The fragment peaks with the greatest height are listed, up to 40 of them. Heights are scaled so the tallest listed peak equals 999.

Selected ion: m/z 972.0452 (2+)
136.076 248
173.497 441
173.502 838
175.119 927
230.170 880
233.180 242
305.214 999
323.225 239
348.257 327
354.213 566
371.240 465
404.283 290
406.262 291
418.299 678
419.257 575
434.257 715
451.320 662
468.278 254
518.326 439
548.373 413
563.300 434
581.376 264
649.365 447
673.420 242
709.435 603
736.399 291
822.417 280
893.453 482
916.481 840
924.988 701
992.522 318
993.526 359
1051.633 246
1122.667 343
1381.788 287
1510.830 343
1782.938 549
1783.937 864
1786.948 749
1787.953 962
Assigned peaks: y1 175.119, cleaved tag 305.214, y3-NH3 354.213, y3 371.240, a1 406.262, b1 434.257, b2 563.300, y5 581.376, y6 709.435, b5 822.417, b6 893.453, b7 992.522, b7 iso1 993.526
Interpretation: (+304.21)-EESTAAVLEQPIPVR
Confidence in the match: 99%
PTMs: a TMTpro tag on the N-terminus
Elemental formula: C79[13C]7H144N20[15N]2O28
Calculated monoisotopic mass: 1942.0696 Da
Error: +3.2 ppm
Share of listed intensity explained: 33%
Bonds covered: 9 of 14
Source protein: Exosome complex component 10 (Exosc10, D4A1X2)
Organism: Rattus norvegicus

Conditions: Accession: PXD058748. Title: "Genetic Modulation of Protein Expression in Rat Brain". The sample material stems from Rattus norvegicus. Experimental condition: material: whole brain. Proteolysis was carried out with trypsin. For these measurements the instrument was Orbitrap Fusion and fragmentation was done by HCD.